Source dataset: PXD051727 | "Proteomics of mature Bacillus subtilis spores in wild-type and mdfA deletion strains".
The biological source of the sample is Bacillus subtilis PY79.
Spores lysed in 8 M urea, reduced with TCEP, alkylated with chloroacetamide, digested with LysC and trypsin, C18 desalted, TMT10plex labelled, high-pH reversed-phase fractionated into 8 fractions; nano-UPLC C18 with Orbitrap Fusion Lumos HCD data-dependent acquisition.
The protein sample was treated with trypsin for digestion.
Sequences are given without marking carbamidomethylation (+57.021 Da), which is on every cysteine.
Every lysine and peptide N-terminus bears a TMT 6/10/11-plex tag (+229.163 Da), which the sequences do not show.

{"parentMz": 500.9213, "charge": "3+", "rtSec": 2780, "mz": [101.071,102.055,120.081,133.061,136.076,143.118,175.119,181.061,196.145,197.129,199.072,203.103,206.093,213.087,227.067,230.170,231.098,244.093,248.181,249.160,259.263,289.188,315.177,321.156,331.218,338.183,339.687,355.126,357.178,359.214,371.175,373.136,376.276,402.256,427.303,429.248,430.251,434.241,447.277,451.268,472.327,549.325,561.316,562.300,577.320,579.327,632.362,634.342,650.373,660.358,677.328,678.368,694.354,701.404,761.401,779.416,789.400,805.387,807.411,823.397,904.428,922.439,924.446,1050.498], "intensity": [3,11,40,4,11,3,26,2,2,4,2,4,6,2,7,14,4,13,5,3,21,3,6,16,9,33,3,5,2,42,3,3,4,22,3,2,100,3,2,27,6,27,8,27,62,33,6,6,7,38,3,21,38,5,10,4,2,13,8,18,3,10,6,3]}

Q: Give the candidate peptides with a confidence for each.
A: EAFTEDQIYR
Confidence: very strong, 99%
Lower-ranked matches: none

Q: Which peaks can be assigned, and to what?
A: 101.071 [imm(Q)]; 102.055 [imm(E)]; 120.081 [imm(F)]; 136.076 [imm(Y)]; 175.119 [y1]; 203.103 [int(TE-CO)]; 213.087 [int(TE-H2O)]; 230.170 [cleaved tag]; 231.098 [int(TE)]; 244.093 [int(DQ)]; 321.156 [y2-NH3]; 331.218 [a1]; 338.183 [y2]; 355.126 [int(EDQ-H2O)]; 357.178 [int(DQI)]; 359.214 [b1]; 373.136 [int(EDQ)]; 402.256 [a2]; 430.251 [b2]; 434.241 [y3-NH3]; 451.268 [y3]; 549.325 [a3]; 561.316 [y4-H2O]; 562.300 [y4-NH3]; 577.320 [b3]; 579.327 [y4]; 650.373 [a4]; 660.358 [b4-H2O]; 677.328 [y5-NH3]; 678.368 [b4]; 694.354 [y5]; 779.416 [a5]; 789.400 [b5-H2O]; 805.387 [y6-H2O]; 807.411 [b5]; 823.397 [y6]; 904.428 [b6-H2O]; 922.439 [b6]; 924.446 [y7]; 1050.498 [b7]

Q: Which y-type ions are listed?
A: y1, y2, y3, y4, y5, y6 and y7.